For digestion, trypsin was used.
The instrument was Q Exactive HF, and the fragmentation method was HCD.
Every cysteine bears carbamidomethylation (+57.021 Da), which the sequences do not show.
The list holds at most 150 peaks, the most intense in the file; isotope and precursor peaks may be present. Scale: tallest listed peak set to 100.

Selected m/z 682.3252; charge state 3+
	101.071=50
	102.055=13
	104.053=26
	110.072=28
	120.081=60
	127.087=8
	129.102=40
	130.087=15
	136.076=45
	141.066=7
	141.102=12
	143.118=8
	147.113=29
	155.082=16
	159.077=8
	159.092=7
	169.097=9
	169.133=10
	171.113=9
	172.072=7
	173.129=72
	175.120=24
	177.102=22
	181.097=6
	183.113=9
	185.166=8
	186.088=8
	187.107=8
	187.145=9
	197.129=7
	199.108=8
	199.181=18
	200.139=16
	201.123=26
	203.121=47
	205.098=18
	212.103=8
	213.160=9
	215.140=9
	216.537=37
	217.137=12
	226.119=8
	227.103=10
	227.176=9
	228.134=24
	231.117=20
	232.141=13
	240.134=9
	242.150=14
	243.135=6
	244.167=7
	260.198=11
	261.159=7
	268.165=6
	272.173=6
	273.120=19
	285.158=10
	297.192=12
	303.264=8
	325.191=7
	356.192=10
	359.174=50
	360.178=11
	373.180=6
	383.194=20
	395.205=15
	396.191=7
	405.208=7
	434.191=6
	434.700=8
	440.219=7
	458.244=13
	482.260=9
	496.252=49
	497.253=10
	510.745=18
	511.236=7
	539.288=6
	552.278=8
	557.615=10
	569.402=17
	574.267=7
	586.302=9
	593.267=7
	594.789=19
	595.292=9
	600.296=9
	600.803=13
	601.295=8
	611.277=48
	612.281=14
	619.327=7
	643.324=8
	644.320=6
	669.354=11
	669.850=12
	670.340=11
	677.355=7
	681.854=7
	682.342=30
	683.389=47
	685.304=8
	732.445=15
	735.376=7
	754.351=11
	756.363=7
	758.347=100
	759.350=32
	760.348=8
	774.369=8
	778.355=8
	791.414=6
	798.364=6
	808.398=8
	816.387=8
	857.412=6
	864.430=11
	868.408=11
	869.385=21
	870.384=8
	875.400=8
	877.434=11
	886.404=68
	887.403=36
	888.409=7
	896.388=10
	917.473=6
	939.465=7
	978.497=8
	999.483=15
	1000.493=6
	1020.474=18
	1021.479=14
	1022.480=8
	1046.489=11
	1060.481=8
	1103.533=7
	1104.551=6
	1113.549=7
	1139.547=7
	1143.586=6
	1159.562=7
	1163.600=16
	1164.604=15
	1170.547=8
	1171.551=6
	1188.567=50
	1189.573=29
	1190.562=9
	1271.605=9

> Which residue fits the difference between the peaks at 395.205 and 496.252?
The residue matching the gap of 101.047 is threonine (T), residue mass 101.048.

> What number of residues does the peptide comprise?
Length: 18 residues.

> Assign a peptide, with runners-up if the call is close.
MVQVQGMTGNIQFDTYGR, 99%

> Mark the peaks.
y1 at 175.120 | y2 at 232.141 | y3 at 395.205 | y4 at 496.252 | y5 at 611.277 | y6 at 758.347 | y7 at 886.404 | y8 at 999.483 | y9 at 1113.549 | y10 at 1170.547 | y11 at 1271.605 | b2 at 231.117 | b3 at 359.174 | b4 at 458.244 | b5 at 586.302 | b6 at 643.324 | b7 at 774.369 | b8 at 875.400 | b10 at 1046.489 | b11 at 1159.562 | y5-H2O at 593.267 | y7-H2O at 868.408 | y7-NH3 at 869.385 | y7-H2O++ at 434.700 | b7-H2O at 756.363 | b8-H2O at 857.412 | a2 at 203.121 | int TGN at 273.120 | int VQG at 285.158 | int QVQ at 356.192 | Imm-Q at 101.071 | Imm-M at 104.053 | Imm-F at 120.081 | Imm-Y at 136.076 | b3 isotope at 360.178 | y4 isotope at 497.253 | y5 isotope at 612.281 | y6 isotope at 759.350 | y6 2nd isotope at 760.348 | y7-NH3 isotope at 870.384 | y7 isotope at 887.403 | y7 2nd isotope at 888.409 | y8 isotope at 1000.493 | y10 isotope at 1171.551

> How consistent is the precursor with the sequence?
That is an error of +1.5 ppm, since the calculated m/z is 682.3242.

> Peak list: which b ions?
b2, b3, b4, b5, b6, b7, b8, b10 and b11.

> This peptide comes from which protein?
Glutamate receptor 3 (GRIA3, P42263), residues 360 to 377.